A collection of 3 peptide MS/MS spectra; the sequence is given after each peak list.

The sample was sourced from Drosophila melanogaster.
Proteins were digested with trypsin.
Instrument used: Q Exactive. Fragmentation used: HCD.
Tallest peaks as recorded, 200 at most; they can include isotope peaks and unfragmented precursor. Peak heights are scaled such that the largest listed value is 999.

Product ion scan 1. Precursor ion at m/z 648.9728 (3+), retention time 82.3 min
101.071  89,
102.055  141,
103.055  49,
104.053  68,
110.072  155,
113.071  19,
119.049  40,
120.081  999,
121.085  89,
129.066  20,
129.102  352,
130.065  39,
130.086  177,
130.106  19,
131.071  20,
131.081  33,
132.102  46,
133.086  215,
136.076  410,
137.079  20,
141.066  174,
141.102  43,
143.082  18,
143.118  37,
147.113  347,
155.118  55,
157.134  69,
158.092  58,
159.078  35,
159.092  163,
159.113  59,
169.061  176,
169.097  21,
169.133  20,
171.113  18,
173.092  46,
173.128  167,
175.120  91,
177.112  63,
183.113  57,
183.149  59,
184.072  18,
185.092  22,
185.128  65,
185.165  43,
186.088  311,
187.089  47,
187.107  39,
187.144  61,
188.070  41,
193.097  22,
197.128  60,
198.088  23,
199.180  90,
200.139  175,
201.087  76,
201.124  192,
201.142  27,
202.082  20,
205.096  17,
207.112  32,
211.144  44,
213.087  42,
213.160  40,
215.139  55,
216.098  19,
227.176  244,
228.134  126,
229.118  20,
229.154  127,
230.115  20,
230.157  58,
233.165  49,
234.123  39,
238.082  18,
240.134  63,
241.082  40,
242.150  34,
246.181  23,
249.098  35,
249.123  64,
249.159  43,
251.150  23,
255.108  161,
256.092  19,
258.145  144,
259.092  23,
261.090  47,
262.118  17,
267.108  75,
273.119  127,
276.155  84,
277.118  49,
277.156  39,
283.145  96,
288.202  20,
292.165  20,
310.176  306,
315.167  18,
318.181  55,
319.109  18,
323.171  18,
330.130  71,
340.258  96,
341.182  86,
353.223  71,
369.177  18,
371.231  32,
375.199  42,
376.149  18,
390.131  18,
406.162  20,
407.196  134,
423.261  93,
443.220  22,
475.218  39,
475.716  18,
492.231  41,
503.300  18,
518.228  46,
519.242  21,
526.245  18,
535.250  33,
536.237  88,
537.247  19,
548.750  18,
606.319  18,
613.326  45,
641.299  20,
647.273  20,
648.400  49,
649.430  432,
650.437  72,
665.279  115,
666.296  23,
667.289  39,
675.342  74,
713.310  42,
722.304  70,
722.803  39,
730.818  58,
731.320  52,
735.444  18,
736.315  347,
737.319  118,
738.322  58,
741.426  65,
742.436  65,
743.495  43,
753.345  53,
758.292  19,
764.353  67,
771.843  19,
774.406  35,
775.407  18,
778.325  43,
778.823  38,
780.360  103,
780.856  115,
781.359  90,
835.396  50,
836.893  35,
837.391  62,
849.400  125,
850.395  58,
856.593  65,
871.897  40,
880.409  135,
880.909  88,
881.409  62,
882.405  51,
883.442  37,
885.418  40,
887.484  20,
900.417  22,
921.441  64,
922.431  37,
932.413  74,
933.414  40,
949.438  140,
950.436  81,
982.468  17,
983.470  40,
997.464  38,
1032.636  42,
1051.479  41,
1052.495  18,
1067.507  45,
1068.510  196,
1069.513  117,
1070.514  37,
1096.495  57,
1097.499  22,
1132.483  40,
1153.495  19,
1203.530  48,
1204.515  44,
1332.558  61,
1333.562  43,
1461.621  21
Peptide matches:
#1 ANSLVQEANFLAEEMEK with a sodium ion in place of a proton (+21.982 Da); the site is not settled	0.90
Observed mass: 1943.897 Da
What each peak is: y1+ +K at 147.113 | y2+ +E at 276.155 | y3+ +M at 407.196 | y4+ +E at 536.237 | y5+ +E at 665.279 | y6+ +A at 736.315 | y7+ +L at 849.400 | y11+ at 1332.558 | y12++ +Q at 730.818 | y13++ +V at 780.360 | y14++ +L at 836.893 | y15++ +S at 880.409 | b2+ +AN at 186.088 | b3+ +S at 273.119 | b6+ +LVQ at 613.326 | b7+ +E[+21.9819] at 764.353 | b8+ +A at 835.396 | b9+ +N at 949.438 | b10+ +F at 1096.495 | y1-H2O+ at 129.102 | y1-NH3+ at 130.086 | y2-H2O+ at 258.145 | y2-NH3++ at 130.065 | y4-H2O+ at 518.228 | y5-H2O+ at 647.273 | y12-NH3++ at 722.304 | y13-NH3++ at 771.843 | y15-NH3++ at 871.897 | b2-NH3+ at 169.061 | b3-H2O+ at 255.108 | b3-NH3+ at 256.092 | b4-NH3+ at 369.177 | b9-NH3+ at 932.413 | a2+ at 158.092 | a9+ at 921.441 | a10+ at 1068.510 | int(LA-CO) at 157.134 | int(AE-CO) at 173.092 | int(SL-CO) at 173.128 | int(SL-H2O) at 183.113 | int(NS-H2O) at 184.072 | int(LA) at 185.128 | int(LV-CO) at 185.165 | int(VQ-CO) at 200.139 | int(AE) at 201.087 | int(SL) at 201.124 | int(NS) at 202.082 | int(LV) at 213.160 | int(VQ) at 228.134 | int(NF-CO) at 234.123 | int(EE-H2O) at 241.082 | int(EE) at 259.092 | int(EM) at 261.090 | int(NF) at 262.118 | int(NSL) at 315.167 | int(AEE) at 330.130 | int(NFL) at 375.199 | int(EEM) at 390.131 | immonium Q at 101.071 | immonium E at 102.055 | immonium M at 104.053 | immonium F at 120.081 | immonium F 13C at 121.085 | y1-H2O+ 13C at 130.106 | b2+ 13C at 187.089 | int(VQ-CO) 13C at 201.142 | y12-NH3++ 13C at 722.803 | y12++ 13C at 731.320 | y6+ 13C at 737.319 | y6+ 13C2 at 738.322 | y13++ 13C at 780.856 | y13++ 13C2 at 781.359 | y14++ 13C at 837.391 | y15++ 13C at 880.909 | y15++ 13C2 at 881.409 | b9-NH3+ 13C at 933.414 | b9+ 13C at 950.436 | a10+ 13C at 1069.513 | a10+ 13C2 at 1070.514 | b10+ 13C at 1097.499 | y11+ 13C at 1333.562

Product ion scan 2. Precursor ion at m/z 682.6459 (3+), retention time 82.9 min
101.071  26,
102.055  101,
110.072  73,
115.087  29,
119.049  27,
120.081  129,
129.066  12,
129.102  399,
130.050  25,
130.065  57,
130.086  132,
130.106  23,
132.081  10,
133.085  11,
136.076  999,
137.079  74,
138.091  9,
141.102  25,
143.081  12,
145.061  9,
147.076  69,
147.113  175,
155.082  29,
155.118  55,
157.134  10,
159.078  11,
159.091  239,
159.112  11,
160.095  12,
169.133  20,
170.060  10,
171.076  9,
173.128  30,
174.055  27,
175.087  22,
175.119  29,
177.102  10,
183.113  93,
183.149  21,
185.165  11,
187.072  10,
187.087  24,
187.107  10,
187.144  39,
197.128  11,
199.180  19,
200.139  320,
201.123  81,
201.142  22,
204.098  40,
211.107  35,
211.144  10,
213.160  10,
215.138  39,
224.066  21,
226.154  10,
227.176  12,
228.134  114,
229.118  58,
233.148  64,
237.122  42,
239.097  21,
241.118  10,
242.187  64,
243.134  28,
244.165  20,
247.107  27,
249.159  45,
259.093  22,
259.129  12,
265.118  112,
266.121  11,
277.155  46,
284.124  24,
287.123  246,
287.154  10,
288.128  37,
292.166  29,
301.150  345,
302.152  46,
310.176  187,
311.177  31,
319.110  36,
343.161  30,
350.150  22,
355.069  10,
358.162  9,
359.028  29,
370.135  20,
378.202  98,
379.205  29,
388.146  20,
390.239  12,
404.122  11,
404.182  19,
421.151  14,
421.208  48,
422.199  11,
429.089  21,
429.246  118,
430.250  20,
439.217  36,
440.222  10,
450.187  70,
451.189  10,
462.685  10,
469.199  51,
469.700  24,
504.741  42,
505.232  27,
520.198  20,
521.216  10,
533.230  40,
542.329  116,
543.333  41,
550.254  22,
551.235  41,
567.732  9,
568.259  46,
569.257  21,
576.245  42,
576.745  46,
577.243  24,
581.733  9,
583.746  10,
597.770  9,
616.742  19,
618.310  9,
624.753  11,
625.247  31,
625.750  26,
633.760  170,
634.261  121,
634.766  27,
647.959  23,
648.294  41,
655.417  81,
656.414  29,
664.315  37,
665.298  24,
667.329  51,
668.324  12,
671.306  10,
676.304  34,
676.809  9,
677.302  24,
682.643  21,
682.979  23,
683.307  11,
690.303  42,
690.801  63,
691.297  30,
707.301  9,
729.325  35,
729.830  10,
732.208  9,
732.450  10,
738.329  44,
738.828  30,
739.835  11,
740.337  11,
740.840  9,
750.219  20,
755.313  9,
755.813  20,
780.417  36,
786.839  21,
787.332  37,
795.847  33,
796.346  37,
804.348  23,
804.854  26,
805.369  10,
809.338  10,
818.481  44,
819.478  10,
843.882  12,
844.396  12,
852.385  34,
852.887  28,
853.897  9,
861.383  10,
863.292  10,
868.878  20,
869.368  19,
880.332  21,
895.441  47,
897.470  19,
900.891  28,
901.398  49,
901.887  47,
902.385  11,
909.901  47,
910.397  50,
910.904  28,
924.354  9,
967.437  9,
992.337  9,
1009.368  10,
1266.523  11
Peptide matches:
#1 NLDLDTLNVDDIVEEYK, carrying a calcium ion in place of two protons (+37.947 Da) at an undetermined site	0.90
Organism: Drosophila melanogaster
Observed mass: 2044.916 Da
What each peak is: y1+ +K at 147.113 | y2+ +Y at 310.176 | y3+ +E at 439.217 | y4+ +E at 568.259 | y5+ +V at 667.329 | y6+ +I at 780.417 | y7+ +D at 895.441 | y12++ at 738.329 | y13++ +D at 795.847 | y14++ +L at 852.385 | y15++ +D at 909.901 | b2+ +NL at 228.134 | b3+ +D at 343.161 | b11+ at 1266.523 | y1-H2O+ at 129.102 | y1-NH3+ at 130.086 | y2-H2O+ at 292.166 | y2-NH3++ at 147.076 | y3-H2O+ at 421.208 | y4-H2O+ at 550.254 | y4-NH3+ at 551.235 | y12-H2O++ at 729.325 | y13-H2O++ at 786.839 | y13-NH3++ at 787.332 | y14-NH3++ at 843.882 | y15-H2O++ at 900.891 | b2-NH3+ at 211.107 | a2+ at 200.139 | prec+++ at 682.643 | int(VEE) at 358.162 | immonium E at 102.055 | immonium Y at 136.076 | immonium Y 13C at 137.079 | a2+ 13C at 201.142 | y2+ 13C at 311.177 | y3+ 13C at 440.222 | y4+ 13C at 569.257 | prec+++ 13C at 682.979 | prec+++ 13C2 at 683.307 | y12-H2O++ 13C at 729.830 | y12++ 13C at 738.828 | y13++ 13C at 796.346 | y14++ 13C at 852.887 | y15-H2O++ 13C at 901.398 | y15++ 13C at 910.397 | y15++ 13C2 at 910.904

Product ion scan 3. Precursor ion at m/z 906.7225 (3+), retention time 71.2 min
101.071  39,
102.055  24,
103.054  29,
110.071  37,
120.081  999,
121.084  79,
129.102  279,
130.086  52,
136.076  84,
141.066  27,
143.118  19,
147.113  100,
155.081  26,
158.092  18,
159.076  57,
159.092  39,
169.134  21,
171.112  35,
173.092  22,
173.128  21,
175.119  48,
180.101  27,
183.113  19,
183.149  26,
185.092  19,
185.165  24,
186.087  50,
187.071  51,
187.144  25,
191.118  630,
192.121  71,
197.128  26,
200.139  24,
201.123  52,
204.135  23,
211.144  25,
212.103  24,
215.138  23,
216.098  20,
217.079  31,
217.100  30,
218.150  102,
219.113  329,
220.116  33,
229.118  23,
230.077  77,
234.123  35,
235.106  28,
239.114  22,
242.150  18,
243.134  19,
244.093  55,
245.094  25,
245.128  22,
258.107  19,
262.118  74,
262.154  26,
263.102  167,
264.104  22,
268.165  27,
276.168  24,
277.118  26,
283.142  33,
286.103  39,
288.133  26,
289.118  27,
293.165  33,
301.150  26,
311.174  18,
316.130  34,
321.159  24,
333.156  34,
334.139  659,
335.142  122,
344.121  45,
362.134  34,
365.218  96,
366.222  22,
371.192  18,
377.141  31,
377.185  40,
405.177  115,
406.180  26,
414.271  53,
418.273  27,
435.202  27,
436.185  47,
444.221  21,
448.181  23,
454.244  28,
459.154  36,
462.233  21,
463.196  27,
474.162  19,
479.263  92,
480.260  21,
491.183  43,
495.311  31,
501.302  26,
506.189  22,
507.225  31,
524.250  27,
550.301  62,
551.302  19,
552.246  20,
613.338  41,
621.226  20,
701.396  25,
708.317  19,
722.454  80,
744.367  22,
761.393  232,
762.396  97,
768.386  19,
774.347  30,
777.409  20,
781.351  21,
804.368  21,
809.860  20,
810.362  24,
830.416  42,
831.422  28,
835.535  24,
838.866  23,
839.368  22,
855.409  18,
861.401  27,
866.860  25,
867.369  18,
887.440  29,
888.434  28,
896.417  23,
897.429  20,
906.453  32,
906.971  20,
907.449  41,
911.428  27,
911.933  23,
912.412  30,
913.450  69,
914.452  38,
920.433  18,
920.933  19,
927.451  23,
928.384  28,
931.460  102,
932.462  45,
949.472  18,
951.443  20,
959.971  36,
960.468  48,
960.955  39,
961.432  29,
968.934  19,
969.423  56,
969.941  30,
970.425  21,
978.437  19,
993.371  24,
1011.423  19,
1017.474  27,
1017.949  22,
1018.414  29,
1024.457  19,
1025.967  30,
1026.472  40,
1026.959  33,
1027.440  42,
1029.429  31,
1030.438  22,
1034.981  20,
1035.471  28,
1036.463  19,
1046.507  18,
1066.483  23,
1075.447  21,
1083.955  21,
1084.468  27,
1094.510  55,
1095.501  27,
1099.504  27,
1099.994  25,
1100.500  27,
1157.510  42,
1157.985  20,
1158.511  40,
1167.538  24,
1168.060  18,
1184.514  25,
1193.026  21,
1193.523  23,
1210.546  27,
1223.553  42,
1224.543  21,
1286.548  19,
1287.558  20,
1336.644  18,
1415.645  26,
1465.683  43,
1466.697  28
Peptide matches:
#1 AFDAFNDNFEDQFKTS[+79.9663]PNANFAK	0.98
PTMs: phosphorylation on S16
Error: +0.8 ppm
Matched intensity: 62%
Backbone bonds with an ion: 16 of 22
Organism: Drosophila melanogaster
Observed mass: 2717.146 Da
What each peak is: y1+ +K at 147.113 | y2+ +A at 218.150 | y3+ +F at 365.218 | y3++ at 183.113 | y4+ +N at 479.263 | y5+ +A at 550.301 | y7+ +PN at 761.393 | y8+ +S[+79.9663] at 928.384 | y9+ +T at 1029.429 | y13++ at 774.347 | y14++ +E at 838.866 | y15++ +F at 912.412 | y16++ +N at 969.423 | y18++ +ND at 1083.955 | b2+ +AF at 219.113 | b3+ +D at 334.139 | b4+ +A at 405.177 | b5+ +F at 552.246 | y1-H2O+ at 129.102 | y1-NH3+ at 130.086 | y2-H2O+ at 200.139 | y2-NH3+ at 201.123 | y4-NH3+ at 462.233 | y7-NH3+ at 744.367 | y8-H3PO4+ at 830.416 | y9-H3PO4+ at 931.460 | y9-H2O+ at 1011.423 | y12-NH3+ at 1415.645 | y12-NH3++ at 708.317 | y16-H3PO4++ at 920.433 | y18-NH3++ at 1075.447 | b3-H2O+ at 316.130 | a2+ at 191.118 | a4+ at 377.185 | a5+ at 524.250 | int(NA-CO) at 158.092 | int(DA-CO) at 159.076 | int(NA) at 186.087 | int(DA) at 187.071 | int(PN) at 212.103 | int(DQ-CO) at 216.098 | int(ND) at 230.077 | int(FN-CO) at 234.123 | int(FD-CO) at 235.106 | int(DQ) at 244.093 | int(FN) at 262.118 | int(FD) at 263.102 | int(FK) at 276.168 | int(FE) at 277.118 | int(PNA) at 283.142 | int(AFN) at 333.156 | int(NDN) at 344.121 | int(DAFN) at 448.181 | int(DNFE) at 506.189 | immonium Q at 101.071 | immonium E at 102.055 | immonium F at 120.081 | immonium F 13C at 121.084 | a2+ 13C at 192.121 | b2+ 13C at 220.116 | int(FD) 13C at 264.104 | b3+ 13C at 335.142 | y3+ 13C at 366.222 | b4+ 13C at 406.180 | y5+ 13C at 551.302 | y7+ 13C at 762.396 | y8-H3PO4+ 13C at 831.422 | y14++ 13C at 839.368 | y16-H3PO4++ 13C at 920.933 | y9-H3PO4+ 13C at 932.462 | y9+ 13C at 1030.438